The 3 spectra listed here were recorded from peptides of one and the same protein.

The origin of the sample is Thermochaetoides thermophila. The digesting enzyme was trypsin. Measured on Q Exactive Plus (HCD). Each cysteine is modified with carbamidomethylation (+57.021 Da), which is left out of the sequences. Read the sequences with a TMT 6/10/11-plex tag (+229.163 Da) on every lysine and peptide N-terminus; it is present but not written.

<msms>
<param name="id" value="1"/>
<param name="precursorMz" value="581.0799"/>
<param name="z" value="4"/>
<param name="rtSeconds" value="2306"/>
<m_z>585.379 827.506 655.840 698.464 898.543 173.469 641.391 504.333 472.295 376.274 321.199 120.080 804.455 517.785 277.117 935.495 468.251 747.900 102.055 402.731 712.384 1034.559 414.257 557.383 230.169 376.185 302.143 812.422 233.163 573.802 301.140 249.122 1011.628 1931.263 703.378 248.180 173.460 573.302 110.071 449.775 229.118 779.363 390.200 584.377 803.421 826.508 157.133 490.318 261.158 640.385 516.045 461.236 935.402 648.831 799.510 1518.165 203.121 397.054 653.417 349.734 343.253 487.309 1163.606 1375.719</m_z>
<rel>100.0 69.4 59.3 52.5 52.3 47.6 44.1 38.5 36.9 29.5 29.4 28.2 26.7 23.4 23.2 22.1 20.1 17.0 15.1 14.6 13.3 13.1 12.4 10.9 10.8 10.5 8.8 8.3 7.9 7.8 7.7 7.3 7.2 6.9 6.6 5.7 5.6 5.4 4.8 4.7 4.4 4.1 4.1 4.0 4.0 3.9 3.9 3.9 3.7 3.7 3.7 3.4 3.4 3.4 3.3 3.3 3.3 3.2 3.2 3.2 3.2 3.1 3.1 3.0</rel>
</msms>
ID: LELIEALFEVMYHQK - 99%
Assignments: 376.274 -> y1, 504.333 -> y2, 641.391 -> y3, 321.199 -> y3++, 804.455 -> y4, 402.731 -> y4++, 935.495 -> y5, 468.251 -> y5++, 1034.559 -> y6, 517.785 -> y6++, 1163.606 -> y7, 655.840 -> y8++, 712.384 -> y9++, 747.900 -> y10++, 812.422 -> y11++, 343.253 -> b1, 472.295 -> b2, 585.379 -> b3, 698.464 -> b4, 827.506 -> b5, 898.543 -> b6, 1011.628 -> b7, 487.309 -> y2-NH3, 573.302 -> y7-H2O++, 703.378 -> y9-H2O++, 803.421 -> y11-H2O++, 557.383 -> a3, 799.510 -> a5, 229.118 -> internal EV, 233.163 -> internal LF-CO, 249.122 -> internal FE-CO, 261.158 -> internal LF, 277.117 -> internal FE, 376.185 -> internal FEV, 390.200 -> internal LFE, 461.236 -> internal EALF, 102.055 -> immonium E, 110.071 -> immonium H, 120.080 -> immonium F, 230.169 -> intact tag

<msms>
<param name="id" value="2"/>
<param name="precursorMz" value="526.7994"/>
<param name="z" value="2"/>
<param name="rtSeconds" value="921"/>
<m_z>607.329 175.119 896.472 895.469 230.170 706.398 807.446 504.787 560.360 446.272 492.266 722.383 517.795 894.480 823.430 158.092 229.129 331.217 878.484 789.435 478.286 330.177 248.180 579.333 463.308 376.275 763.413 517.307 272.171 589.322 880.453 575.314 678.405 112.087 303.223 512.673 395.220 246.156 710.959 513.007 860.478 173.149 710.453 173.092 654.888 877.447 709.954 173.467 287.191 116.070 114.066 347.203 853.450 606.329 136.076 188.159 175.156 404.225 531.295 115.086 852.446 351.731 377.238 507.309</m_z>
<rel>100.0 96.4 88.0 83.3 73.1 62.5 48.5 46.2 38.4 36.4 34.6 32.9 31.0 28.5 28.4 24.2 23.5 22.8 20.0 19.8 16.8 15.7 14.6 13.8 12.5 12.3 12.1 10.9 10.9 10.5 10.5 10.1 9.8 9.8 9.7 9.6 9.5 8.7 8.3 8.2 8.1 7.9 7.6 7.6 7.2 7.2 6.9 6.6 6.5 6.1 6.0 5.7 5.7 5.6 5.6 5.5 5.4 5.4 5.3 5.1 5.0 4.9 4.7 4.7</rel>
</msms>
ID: TFEVTAR - 99%
Assignments: 175.119 -> y1, 246.156 -> y2, 347.203 -> y3, 446.272 -> y4, 575.314 -> y5, 722.383 -> y6, 331.217 -> b1, 478.286 -> b2, 607.329 -> b3, 706.398 -> b4, 807.446 -> b5, 878.484 -> b6, 158.092 -> y1-NH3, 229.129 -> y2-NH3, 330.177 -> y3-NH3, 589.322 -> b3-H2O, 789.435 -> b5-H2O, 860.478 -> b6-H2O, 303.223 -> a1, 579.333 -> a3, 678.405 -> a4, 517.795 -> precursor-H2O++, 173.092 -> internal TA, 112.087 -> immonium R-NH3, 230.170 -> intact tag

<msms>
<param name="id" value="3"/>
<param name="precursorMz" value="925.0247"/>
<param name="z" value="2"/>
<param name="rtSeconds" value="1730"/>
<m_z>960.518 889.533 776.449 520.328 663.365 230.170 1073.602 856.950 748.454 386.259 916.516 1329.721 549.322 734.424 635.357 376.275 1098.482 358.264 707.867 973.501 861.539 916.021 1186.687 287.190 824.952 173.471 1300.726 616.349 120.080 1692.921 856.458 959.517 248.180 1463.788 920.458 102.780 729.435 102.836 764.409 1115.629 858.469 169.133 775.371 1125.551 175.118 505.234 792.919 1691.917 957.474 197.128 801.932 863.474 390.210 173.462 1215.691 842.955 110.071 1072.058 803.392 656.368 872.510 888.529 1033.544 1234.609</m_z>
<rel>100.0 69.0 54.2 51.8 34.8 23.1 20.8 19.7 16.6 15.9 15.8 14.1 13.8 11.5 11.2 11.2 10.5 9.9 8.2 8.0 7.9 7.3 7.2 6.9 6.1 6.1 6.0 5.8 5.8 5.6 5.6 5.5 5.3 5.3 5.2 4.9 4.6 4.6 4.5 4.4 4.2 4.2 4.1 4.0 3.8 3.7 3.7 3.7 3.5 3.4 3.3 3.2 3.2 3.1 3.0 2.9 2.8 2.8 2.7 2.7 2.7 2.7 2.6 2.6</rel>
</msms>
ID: GVYNLLPEVDGSK - 99%
Assignments: 376.275 -> y1, 520.328 -> y3, 635.357 -> y4, 734.424 -> y5, 960.518 -> y7, 1073.602 -> y8, 1186.687 -> y9, 1300.726 -> y10, 1463.788 -> y11, 287.190 -> b1, 386.259 -> b2, 549.322 -> b3, 663.365 -> b4, 776.449 -> b5, 889.533 -> b6, 1115.629 -> b8, 1329.721 -> b10, 872.510 -> b6-NH3, 358.264 -> a2, 748.454 -> a5, 861.539 -> a6, 916.021 -> precursor-H2O++, 916.516 -> precursor-NH3++, 230.170 -> intact tag

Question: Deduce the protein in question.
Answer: L-ornithine N(5)-monooxygenase [NAD(P)H] (CTHT_0021170, G0S8B7, Chaetomium thermophilum).

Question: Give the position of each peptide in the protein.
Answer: TFEVTAR (193-199), LELIEALFEVMYHQK (338-352), GVYNLLPEVDGSK (422-434).

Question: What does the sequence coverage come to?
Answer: The peptides include 35 of the 491 residues of the protein (7%).